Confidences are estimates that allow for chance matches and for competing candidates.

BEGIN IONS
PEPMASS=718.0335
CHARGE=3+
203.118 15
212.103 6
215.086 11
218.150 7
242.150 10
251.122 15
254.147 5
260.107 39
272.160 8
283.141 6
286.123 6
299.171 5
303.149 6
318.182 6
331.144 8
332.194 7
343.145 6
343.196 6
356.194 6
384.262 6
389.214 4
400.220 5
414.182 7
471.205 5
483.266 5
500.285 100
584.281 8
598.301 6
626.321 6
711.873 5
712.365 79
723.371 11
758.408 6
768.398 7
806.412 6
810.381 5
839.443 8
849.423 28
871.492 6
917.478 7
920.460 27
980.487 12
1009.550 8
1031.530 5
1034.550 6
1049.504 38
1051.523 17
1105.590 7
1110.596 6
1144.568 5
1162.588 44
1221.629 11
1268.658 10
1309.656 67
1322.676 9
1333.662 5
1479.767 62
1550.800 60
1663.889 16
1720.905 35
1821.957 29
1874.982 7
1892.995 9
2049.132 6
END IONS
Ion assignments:
| m/z | ion |
|---|---|
| 500.285 | y5 |
| 712.365 | y7 |
| 1309.656 | y12 |
| 1479.767 | y14 |
| 1550.800 | y15 |
| 1162.588 | y11 |
| 260.107 | b3 |
| 1049.504 | y10 |
| 1720.905 | y17 |
| 1821.957 | y18 |
| 849.423 | y8 |
| 920.460 | y9 |
| 1663.889 | y16 |
| 242.150 | internal GLA |
| 1892.995 | y19 |
| 272.160 | internal TGL |
| 331.144 | b4 |
| 1874.982 | y19-H2O |
| 414.182 | b5-H2O |
| 218.150 | y2 |
| 332.194 | y3 |
| 303.149 | a4 |
| 343.196 | internal ATGL |
| 283.141 | internal PAN |
| 318.182 | internal GLF |
| 471.205 | b6-H2O |
| 711.873 | y13++ |
| 299.171 | internal GLAG |
| 1144.568 | y11-H2O |
Candidate peptides:
#1 AGMATGLAGLFIEAHPDPANAK 0.99
Monoisotopic mass: 2151.0783 Da | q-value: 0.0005

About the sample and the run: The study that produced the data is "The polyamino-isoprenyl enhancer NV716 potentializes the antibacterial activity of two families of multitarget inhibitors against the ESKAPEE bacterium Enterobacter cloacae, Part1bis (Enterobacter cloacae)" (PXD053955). The sample was obtained from Enterobacter cloacae. Sample details: strain: ATCC 23355; material: cell lysate; extract: streptavidin enrichment of click-labelled proteins. Cleavage enzyme: trypsin. Run on Q Exactive Plus. Fragment peaks have been charge-reduced to 1+ wherever their charge could be determined.